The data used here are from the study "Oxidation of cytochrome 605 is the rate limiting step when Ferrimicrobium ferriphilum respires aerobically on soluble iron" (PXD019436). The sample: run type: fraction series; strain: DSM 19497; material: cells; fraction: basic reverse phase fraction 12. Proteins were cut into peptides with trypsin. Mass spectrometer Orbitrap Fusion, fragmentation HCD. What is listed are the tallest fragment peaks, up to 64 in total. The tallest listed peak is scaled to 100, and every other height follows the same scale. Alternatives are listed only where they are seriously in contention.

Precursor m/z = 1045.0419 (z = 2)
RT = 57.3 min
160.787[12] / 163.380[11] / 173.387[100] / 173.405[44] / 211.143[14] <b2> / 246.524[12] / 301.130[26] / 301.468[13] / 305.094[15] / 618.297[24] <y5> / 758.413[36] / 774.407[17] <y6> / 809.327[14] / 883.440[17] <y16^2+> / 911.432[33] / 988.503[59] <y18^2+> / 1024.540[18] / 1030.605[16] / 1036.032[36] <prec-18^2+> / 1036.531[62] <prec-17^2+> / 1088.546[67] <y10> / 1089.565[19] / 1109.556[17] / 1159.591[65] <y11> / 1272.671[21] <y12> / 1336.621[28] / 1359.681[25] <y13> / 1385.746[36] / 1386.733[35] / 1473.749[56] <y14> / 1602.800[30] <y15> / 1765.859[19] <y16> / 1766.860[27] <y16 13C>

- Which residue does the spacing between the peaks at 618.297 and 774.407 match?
  The distance between the peaks is 156.110, which fits the residue mass of arginine (R), 156.101.

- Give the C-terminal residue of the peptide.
  Lysine, symbol K.

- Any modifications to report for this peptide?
  Yes, the peptide is modified: carbamidomethylation on C17.

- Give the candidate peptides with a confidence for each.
  1) LPLYENSLAGGSLRPVC(cam)DK 99%